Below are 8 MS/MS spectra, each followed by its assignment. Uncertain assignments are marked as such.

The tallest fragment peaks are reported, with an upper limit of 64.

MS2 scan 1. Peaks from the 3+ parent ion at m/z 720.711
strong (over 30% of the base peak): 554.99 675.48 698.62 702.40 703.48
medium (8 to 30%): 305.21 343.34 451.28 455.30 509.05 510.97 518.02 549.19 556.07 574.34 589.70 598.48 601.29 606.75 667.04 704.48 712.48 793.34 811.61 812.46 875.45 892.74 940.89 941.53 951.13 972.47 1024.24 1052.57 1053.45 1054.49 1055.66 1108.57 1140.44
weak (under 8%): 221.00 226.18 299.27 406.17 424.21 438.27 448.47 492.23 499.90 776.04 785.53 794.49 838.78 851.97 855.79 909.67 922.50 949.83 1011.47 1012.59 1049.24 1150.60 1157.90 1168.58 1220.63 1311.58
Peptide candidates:
  IDHLSSSAPGSPPDLLE[Methyl]SVPK | 20%
  IDHLSSSAPGSPPD[Methyl]LLESVPK | 15%
The peaks do not settle the modification site.
Assigned peaks for the leading candidate:
  343.34 y3
  1011.47 y9
  1108.57 y10
  554.99 y10^2
  598.48 y11^2
  675.48 y13^2
  1024.24 y20^2
  811.61 b8
  406.17 b8^2
  1052.57 b11
  909.67 b18^2
  226.18 y2-H2O
  793.34 b8-H2O
  518.02 b11-H2O^2
  785.53 b16-H2O^2
  451.28 a4
  712.48 a7
  812.46 b8 iso1

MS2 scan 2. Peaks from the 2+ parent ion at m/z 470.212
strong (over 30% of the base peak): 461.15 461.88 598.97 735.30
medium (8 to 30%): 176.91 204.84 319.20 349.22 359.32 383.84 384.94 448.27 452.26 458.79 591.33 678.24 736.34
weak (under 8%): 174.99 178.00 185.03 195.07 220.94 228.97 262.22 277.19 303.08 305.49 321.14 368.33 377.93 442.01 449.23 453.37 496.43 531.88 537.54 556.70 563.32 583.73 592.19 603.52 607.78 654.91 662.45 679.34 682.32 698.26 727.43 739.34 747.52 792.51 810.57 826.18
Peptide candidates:
  GFGSE[Methyl]EGSR | 60%
  GFGSEE[Methyl]GSR | 30%
The peaks do not settle the modification site.
Assigned peaks for the leading candidate:
  319.20 y3
  448.27 y4
  591.33 y5
  735.30 y7
  368.33 y7^2
  349.22 b4
  359.32 y7-H2O^2
  321.14 a4
  678.24 b7 or y6
  461.15 parent-H2O^2
  449.23 y4 iso1
  592.19 y5 iso1
  736.34 y7 iso1

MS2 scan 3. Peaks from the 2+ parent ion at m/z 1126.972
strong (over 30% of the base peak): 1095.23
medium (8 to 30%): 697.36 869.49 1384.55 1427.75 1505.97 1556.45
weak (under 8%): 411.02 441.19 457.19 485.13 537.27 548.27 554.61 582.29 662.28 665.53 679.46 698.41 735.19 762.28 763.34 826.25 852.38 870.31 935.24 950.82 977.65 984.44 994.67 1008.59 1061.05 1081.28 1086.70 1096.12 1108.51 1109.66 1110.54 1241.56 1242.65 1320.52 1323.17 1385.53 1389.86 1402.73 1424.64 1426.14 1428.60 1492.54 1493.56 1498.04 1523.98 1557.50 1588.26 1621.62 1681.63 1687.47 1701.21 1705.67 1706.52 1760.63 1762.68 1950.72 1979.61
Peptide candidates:
  M[Oxidation]REDYDSVEQDGDE[Methyl]PGPQR | 90%
Assigned peaks:
  697.36 y6
  869.49 y8
  1427.75 y13
  1705.67 y15
  548.27 b4
  1384.55 b11
  1556.45 b13
  1950.72 b17
  1424.64 b12-NH3
  1681.63 b14-H2O
  698.41 y6 iso1
  870.31 y8 iso1
  1385.53 b11 iso1
  1428.60 y13 iso1
  1557.50 b13 iso1

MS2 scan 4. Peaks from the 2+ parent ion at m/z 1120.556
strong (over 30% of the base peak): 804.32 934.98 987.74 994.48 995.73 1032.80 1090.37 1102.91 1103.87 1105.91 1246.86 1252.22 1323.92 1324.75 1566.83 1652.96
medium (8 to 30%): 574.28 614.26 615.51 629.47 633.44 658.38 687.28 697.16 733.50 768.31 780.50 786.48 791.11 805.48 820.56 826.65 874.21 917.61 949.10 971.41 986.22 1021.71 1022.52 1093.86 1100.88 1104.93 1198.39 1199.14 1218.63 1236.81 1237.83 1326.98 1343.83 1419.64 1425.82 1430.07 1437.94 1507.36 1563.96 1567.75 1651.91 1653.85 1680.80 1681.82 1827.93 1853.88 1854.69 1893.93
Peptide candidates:
  [Delta:H(2)C(2)]-SGTTSESGALSLEPSHIGDLQK | 25%
Assigned peaks:
  994.48 y9
  1236.81 y11
  1323.92 y12
  1651.91 y16
  826.65 y16^2
  733.50 b8
  804.32 b9
  917.61 b10
  1246.86 b13
  1343.83 b14
  1680.80 b17
  658.38 b7-H2O
  786.48 b9-H2O
  1218.63 y11-H2O or a13
  805.48 b9 iso1
  1324.75 y12 iso1
  1681.82 b17 iso1

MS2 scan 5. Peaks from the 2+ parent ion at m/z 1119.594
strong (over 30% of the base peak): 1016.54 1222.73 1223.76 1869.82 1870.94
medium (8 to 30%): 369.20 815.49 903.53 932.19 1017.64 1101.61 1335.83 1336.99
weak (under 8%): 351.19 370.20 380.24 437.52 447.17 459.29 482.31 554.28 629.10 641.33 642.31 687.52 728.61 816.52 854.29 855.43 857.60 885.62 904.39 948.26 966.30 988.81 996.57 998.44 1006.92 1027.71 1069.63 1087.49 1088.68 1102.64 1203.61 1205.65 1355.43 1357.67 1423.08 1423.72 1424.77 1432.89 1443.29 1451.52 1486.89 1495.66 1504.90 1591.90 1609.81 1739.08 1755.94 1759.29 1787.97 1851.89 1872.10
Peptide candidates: unidentified

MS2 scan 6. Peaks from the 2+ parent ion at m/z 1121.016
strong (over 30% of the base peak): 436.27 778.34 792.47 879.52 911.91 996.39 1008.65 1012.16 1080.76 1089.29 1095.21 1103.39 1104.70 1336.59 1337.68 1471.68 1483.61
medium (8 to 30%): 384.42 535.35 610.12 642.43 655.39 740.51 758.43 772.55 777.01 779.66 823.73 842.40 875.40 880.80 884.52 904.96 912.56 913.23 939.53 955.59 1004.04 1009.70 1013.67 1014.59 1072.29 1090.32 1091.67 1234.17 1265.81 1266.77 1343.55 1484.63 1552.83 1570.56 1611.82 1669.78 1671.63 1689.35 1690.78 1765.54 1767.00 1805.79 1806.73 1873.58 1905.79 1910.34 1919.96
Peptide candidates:
  AM[Oxidation]LSGPGQFAE[Methyl]NETNEVNFR | 80%
  AM[Oxidation]LSGPGQFAENE[Methyl]TNEVNFR | 5%
The peaks do not settle the modification site.
Assigned peaks for the leading candidate:
  436.27 y3
  535.35 y4
  778.34 y6
  879.52 y7
  1008.65 y8
  1265.81 y10
  1336.59 y11
  1483.61 y12
  1611.82 y13
  911.91 y16^2
  955.59 y17^2
  1012.16 y18^2
  758.43 b8
  1805.79 b17
  1919.96 b18
  740.51 b8-H2O
  1009.70 y8 iso1
  1266.77 y10 iso1
  1337.68 y11 iso1
  1484.63 y12 iso1

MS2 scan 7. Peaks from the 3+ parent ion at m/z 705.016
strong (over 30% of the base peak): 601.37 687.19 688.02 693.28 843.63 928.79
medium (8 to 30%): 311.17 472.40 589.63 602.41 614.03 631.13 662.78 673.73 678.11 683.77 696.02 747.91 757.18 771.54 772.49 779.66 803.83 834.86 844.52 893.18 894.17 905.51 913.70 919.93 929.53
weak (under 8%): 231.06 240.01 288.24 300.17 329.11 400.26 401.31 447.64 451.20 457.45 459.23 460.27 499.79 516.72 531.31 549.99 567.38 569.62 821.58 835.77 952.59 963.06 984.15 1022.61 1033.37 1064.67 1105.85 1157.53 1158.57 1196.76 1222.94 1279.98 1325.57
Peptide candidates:
  [Acetyl]-SQAVQEHASTNM[Oxidation]GLEAIIR | 85%
Assigned peaks:
  288.24 y2
  401.31 y3
  472.40 y4
  601.37 y5
  771.54 y7
  516.72 y9^2
  567.38 y10^2
  779.66 y14^2
  843.63 y15^2
  893.18 y16^2
  928.79 y17^2
  329.11 b3
  757.18 b14^2
  821.58 b15^2
  913.70 b17^2
  240.01 b2-H2O
  311.17 b3-H2O
  1325.57 b12-NH3
  662.78 b12-H2O^2
  747.91 b14-H2O^2
  400.26 a4
  834.86 y15-NH3^2 or y15-H2O^2
  919.93 y17-NH3^2 or y17-H2O^2
  602.41 y5 iso1
  772.49 y7 iso1

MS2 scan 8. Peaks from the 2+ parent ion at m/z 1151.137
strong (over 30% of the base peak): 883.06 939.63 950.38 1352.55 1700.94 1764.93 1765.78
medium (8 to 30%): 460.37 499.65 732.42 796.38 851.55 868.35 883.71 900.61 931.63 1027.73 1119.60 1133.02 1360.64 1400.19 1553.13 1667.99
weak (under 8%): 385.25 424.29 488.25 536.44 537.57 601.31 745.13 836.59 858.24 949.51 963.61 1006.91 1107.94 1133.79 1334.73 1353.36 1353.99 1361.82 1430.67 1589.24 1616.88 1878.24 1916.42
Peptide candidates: no confident match

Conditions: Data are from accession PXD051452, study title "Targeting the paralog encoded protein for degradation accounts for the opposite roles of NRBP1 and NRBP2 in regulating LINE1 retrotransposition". The sample analysed here came from Homo sapiens. The study asks how the paralogous pseudokinases NRBP1 and NRBP2 regulate LINE1 retrotransposition. Endogenous NRBP1/2 was immunoprecipitated from MCF-7 cells with an antibody recognising both proteins and compared with a normal rabbit IgG control, in three replicates, to define the interactome. Cleavage enzyme: trypsin. Fragment masses are of low resolution, good to about 0.5 m/z.